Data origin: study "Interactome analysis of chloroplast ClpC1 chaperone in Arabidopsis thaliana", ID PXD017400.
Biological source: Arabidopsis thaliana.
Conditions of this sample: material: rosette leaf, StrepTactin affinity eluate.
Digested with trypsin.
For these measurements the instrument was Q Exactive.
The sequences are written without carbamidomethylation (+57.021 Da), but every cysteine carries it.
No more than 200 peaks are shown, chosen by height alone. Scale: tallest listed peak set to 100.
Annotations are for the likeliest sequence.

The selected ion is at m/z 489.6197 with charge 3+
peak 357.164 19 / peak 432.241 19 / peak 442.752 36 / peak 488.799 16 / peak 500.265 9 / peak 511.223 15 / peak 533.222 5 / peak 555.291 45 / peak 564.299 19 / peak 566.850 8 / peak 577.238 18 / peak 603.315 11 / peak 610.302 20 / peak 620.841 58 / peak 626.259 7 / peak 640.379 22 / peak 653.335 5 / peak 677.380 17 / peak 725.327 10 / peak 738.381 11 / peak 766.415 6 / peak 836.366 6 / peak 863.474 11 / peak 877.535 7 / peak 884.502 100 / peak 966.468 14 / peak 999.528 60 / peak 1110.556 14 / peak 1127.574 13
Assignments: 640.379 = y5, 884.502 = y7, 442.752 = y7^2, 999.528 = y8, 500.265 = y8^2, 1127.574 = y9, 564.299 = y9^2, 620.841 = y10^2, 677.380 = y11^2, 1110.556 = y9-17, 555.291 = y9-18^2, 610.302 = int(PFHEV)
ID: LLLQDPFHEVKK, 99%
Theoretical neutral mass: 1465.8293 Da
Mass error: +5.4 ppm
Precursor neutral mass: 1465.837 Da
Order not fixed by the main ion series: P6-F7, H8-K12